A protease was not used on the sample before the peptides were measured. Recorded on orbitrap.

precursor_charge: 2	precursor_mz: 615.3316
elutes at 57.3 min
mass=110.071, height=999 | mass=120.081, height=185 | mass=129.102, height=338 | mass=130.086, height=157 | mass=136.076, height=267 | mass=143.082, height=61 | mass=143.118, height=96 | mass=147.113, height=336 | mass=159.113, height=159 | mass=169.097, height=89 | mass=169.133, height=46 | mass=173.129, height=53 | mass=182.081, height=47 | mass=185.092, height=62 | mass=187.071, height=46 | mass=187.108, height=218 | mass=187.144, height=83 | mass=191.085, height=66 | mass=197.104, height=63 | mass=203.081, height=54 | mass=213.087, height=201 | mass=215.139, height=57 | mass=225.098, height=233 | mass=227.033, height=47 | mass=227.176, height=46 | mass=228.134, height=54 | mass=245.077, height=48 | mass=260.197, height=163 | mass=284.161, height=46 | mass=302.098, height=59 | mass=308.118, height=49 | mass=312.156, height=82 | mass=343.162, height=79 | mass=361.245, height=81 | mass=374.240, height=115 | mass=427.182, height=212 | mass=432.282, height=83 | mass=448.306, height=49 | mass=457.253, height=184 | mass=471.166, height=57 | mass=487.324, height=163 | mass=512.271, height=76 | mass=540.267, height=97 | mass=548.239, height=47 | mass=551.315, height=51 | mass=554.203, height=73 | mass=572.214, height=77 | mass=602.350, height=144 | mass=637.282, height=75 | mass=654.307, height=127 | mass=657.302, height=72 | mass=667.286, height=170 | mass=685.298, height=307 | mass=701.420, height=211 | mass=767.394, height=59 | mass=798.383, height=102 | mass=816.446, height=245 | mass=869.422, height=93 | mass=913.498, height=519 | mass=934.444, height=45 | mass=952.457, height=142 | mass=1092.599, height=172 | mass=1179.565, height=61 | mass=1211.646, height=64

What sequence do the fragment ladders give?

The neutral mass calculated from the precursor m/z 615.3316 and charge 2+ is 1228.649 Da.

The y ladder begins at 19.018 (water plus a proton) and is read from the C-terminus:
y1 147.113: +128.095 = K
y2 260.197: +113.084 = L/I
y3 361.245: +101.048 = T
y4 432.282: +71.037 = A
y ion 1092.599: +660.317 = residues left unassigned
Subtracting the last y ion from MH+: 137.06 = H

b series, N-terminal end first, starting from the mass of a proton (1.007):
b2 225.098: +224.091 = tentatively H + S, order unknown
b4 471.166: +246.068 = tentatively D + M, order unknown
b5 572.214: +101.048 = T
b6 685.298: +113.084 = L/I
b7 798.383: +113.085 = L/I
b8 869.422: +71.039 = A
Subtracting water and the last b ion from MH+: 342.22 = residues left unassigned

Joining the ladders at b 225.098 and y 1092.599: 87.03 = S

Together the steps give HS(246.068 Da)TLLATLK, with each open stretch written as its mass. Mass does not tell L from I, so L stands for either.

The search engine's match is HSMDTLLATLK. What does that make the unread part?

246.068 = MD (calculated 246.067)
Total: 1228.649 Da calculated, 1228.649 Da from the precursor.

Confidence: 0.99
Fragment ions:
110.071 immonium H
129.102 y1-H2O
147.113 y1
685.298 b6
225.098 b2
1092.599 y10
667.286 b6-H2O
260.197 y2
130.086 y1-NH3
952.457 b9-H2O
798.383 b7
869.422 b8
432.282 y4
361.245 y3
572.214 b5
554.203 b5-H2O
657.302 a6
197.104 a2
471.166 b4
Likely interfering peptide: VSMPDVDLNLK, 2+, precursor 615.82. Ions: b2 187.108, y3 374.240, y4 487.324, y5 602.350, y6 701.420, y7 816.446, y8 913.498